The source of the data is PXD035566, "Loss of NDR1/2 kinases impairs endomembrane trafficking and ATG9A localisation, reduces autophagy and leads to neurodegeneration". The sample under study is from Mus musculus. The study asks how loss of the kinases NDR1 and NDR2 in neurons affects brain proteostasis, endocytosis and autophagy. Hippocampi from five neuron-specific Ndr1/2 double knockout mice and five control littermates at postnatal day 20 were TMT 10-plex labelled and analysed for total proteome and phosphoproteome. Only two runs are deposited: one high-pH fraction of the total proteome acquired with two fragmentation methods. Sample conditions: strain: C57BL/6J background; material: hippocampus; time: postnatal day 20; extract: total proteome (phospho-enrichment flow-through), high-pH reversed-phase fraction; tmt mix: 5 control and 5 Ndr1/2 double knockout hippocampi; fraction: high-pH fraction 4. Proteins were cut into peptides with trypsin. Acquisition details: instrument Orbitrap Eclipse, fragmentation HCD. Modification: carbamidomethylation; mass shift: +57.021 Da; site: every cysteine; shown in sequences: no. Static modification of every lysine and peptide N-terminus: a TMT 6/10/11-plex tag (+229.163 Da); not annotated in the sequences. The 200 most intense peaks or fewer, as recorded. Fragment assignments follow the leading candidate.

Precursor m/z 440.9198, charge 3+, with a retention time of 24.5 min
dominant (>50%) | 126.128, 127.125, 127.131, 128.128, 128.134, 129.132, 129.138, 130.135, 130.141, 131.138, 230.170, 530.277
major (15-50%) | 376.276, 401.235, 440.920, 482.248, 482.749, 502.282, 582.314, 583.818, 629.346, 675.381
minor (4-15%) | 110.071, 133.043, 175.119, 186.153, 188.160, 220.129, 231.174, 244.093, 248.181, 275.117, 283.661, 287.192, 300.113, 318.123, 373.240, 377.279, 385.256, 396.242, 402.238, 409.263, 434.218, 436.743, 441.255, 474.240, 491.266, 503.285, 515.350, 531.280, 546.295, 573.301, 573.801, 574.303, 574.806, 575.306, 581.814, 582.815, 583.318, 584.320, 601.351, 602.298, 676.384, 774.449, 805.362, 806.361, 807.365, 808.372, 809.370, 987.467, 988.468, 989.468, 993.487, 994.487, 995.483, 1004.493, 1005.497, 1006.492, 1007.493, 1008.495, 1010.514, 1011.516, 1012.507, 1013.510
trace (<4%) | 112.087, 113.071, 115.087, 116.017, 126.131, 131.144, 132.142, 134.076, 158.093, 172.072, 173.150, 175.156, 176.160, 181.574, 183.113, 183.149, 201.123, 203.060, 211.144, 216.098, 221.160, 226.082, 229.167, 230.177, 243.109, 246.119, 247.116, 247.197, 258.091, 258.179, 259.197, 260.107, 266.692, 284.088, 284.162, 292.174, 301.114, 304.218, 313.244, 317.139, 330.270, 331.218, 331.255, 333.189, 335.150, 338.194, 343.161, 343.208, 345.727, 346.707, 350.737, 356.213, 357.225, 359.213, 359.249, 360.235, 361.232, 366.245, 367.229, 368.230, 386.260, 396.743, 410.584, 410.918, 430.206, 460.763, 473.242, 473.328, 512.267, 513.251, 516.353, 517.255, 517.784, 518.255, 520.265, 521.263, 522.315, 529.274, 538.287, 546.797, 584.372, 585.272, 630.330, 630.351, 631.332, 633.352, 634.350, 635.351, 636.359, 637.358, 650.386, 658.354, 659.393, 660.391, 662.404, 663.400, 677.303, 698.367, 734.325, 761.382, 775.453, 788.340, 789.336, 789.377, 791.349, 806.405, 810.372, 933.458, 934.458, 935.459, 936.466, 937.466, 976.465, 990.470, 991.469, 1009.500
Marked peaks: 376.276 [y1]; 266.692 [y2++]; 346.707 [y3++]; 396.242 [y4++]; 460.763 [y5++]; 517.784 [y6++]; 287.192 [b1]; 401.235 [b2]; 530.277 [b3]; 629.346 [b4]; 789.377 [b5]; 473.242 [b6++]; 359.249 [y1-NH3]; 515.350 [y2-NH3]; 258.179 [y2-NH3++]; 675.381 [y3-NH3]; 338.194 [y3-NH3++]; 774.449 [y4-NH3]; 512.267 [b3-H2O]; 513.251 [b3-NH3]; 259.197 [a1]; 373.240 [a2]; 502.282 [a3]; 601.351 [a4]; 761.382 [a5]; 440.920 [prec+++]; 343.161 [int(NEV)]; 112.087 [R-NH3 immonium]; 133.043 [C(cam) immonium]; 230.170 [cleaved tag]; 126.128 [reporter ion]; 126.131 [reporter ion]; 127.125 [reporter ion]; 127.131 [reporter ion]; 128.128 [reporter ion]; 128.134 [reporter ion]; 129.132 [reporter ion]; 129.138 [reporter ion]; 130.135 [reporter ion]; 130.141 [reporter ion]; 131.138 [reporter ion]; 131.144 [reporter ion]; 132.142 [reporter ion isotope]; 231.174 [cleaved tag isotope]; 377.279 [y1 isotope]; 396.743 [y4++ isotope]; 402.238 [b2 isotope]; 441.255 [prec+++ isotope]; 503.285 [a3 isotope]; 516.353 [y2-NH3 isotope]; 531.280 [b3 isotope]; 630.351 [b4 isotope]; 676.384 [y3-NH3 isotope]; 775.453 [y4-NH3 isotope]
Putative peptide: GNEVCRK
Chance of being right: 99%
Modifications: only the fixed ones
Explained intensity: 65%
Bond coverage: 6 of 6
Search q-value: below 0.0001
Species: Mus musculus
Neutral mass: 1319.738 Da